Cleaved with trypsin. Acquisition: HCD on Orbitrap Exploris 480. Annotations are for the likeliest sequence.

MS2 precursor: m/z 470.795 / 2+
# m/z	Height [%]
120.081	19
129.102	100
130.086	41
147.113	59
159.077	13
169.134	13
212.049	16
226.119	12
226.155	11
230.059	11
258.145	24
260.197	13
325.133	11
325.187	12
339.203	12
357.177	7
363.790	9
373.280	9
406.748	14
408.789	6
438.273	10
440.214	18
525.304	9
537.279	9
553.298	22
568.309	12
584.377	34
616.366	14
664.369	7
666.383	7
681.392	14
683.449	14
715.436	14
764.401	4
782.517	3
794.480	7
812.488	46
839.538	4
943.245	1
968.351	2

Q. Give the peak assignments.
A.
y1 +K: 147.113
y2 +I: 260.197
y3 +L: 373.280
y5 +QD: 616.366
y6 +V: 715.436
y7 +P: 812.488
y7++: 406.748
b2 +KP: 226.155
b5 +VQD: 568.309
b6 +L: 681.392
b7 +I: 794.480
y1-H2O: 129.102
y1-NH3: 130.086
b6-NH3: 664.369
internal-PVQ: 325.187
internal-QDL: 357.177
internal-PVQD: 440.214
internal-PVQDL: 553.298
internal-PVQDLI: 666.383

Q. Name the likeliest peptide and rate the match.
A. KPVQDLIK (confidence 99%)

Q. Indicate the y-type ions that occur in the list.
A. y1, y2, y3, y5, y6 and y7.